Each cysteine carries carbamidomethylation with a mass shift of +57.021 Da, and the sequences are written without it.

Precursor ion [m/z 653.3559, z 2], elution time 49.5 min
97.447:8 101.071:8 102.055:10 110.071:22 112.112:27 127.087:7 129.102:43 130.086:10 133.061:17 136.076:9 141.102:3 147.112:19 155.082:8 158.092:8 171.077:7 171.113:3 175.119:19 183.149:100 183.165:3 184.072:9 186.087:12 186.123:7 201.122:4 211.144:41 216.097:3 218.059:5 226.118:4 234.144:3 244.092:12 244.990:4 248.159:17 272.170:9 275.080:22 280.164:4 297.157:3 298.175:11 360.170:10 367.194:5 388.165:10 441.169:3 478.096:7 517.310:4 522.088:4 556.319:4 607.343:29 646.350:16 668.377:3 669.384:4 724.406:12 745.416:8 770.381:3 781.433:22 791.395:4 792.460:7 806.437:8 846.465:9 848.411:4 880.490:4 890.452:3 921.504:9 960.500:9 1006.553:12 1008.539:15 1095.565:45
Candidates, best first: {"[Delta:H(2)C(2)]-ALSSEGKPYVTK": "moderate"}
Peaks accounted for: 102.055 = immonium E; 129.102 = y1-H2O; 130.086 = y1-NH3; 136.076 = immonium Y; 147.112 = y1; 183.149 = a2; 186.123 = int(GK); 201.122 = int(LS); 211.144 = b2; 248.159 = y2; 280.164 = b3-H2O; 298.175 = b3; 367.194 = b4-H2O; 607.343 = y5; 792.460 = y7; 921.504 = y8; 1008.539 = y9; 1095.565 = y10

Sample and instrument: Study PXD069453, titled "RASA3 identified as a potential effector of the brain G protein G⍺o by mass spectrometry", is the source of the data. The analysed material came from Mus musculus. Sample details: material: whole brain lysate immunoprecipitate; treatment: anti-Gαo IP, GTPγS; dose: 100 µM nucleotide; extract: gel plug in-gel tryptic digest. Proteins were proteolysed with trypsin. Precursors were fragmented using HCD; instrument: Q Exactive Plus.